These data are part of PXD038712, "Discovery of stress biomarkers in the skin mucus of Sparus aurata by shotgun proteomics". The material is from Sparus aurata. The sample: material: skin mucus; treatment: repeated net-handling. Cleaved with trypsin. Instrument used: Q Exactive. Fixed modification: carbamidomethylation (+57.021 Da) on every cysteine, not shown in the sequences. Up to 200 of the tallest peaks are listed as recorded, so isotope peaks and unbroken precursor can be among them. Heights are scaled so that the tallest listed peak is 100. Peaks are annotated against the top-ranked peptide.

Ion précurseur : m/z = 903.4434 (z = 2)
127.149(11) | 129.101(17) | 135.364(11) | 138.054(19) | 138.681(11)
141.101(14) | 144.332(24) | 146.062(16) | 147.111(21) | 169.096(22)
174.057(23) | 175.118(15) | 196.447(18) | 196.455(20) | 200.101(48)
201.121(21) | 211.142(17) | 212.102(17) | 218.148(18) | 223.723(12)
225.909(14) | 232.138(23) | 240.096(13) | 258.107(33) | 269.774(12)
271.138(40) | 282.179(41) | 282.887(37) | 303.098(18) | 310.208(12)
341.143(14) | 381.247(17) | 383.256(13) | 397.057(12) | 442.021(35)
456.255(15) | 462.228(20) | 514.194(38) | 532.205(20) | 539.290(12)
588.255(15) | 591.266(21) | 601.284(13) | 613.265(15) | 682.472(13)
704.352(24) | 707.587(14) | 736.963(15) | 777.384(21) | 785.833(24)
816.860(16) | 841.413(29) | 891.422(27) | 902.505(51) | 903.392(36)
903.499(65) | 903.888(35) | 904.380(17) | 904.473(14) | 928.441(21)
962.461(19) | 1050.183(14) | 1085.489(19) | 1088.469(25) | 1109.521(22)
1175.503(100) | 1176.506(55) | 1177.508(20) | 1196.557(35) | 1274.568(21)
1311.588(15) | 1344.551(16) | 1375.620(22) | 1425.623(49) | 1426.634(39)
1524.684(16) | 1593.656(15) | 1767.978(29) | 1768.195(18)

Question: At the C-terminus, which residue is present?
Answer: That is arginine (R).

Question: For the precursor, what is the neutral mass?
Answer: Mass (neutral) 1804.872 Da, computed as (m/z − 1.00728) × 2.

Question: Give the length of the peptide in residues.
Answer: Residues: 18.

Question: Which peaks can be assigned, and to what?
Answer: 141.101: a2+; 169.096: b2+; 175.118: y1+; 271.138: int. QAA; 282.179: b3+; 310.208: int. PLV; 381.247: b4+; 777.384: y8+; 891.422: y9+; 962.461: y10+; 1109.521: y11+; 1196.557: y12+; 1311.588: y13+; 1425.623: y14+; 1426.634: y14+ isotope; 1524.684: y15+

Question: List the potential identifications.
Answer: APLVNDSFANSQAASASR 0.99